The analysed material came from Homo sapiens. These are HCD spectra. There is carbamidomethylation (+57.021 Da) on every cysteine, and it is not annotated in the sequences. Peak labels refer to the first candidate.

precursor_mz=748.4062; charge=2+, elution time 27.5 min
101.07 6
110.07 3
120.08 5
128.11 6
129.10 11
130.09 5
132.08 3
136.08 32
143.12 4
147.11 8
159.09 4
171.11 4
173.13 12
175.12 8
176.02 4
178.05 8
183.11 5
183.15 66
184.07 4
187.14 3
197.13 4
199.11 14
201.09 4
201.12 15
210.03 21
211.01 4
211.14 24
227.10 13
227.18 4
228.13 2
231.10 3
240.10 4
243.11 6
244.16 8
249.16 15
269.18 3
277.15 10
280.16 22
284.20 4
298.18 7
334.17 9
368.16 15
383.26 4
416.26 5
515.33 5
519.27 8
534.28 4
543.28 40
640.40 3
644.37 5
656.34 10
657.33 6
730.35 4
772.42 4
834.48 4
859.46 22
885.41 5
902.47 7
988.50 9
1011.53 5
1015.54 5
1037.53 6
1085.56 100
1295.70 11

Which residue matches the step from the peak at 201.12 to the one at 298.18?
Spacing 97.06 -> proline (P), residue mass 97.05.

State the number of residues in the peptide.
It has 13 residues.

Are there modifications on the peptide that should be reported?
None to report.

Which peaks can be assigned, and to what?
175.12,y(1)
416.26,y(3)
515.33,y(4)
644.37,y(5)
859.46,y(7)
988.50,y(8)
1085.56,y(9)
543.28,y(9)++
1295.70,y(11)
201.12,b(2)
298.18,b(3)
534.28,y(9)-H2O++
183.11,b(2)-H2O
280.16,b(3)-H2O
173.13,a(2)
171.11,internal-TP-CO
183.15,internal-PI-CO
199.11,internal-TP
211.14,internal-PI
227.10,internal-PE
101.07,immonium Q

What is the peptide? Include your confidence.
VTPIPESQEVLQR
Confidence: high, 99%

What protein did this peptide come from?
Dedicator of cytokinesis protein 4 (DOCK4, Q8N1I0), residues 1385 to 1397.

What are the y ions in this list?
y1, y3, y4, y5, y7, y8, y9 and y11.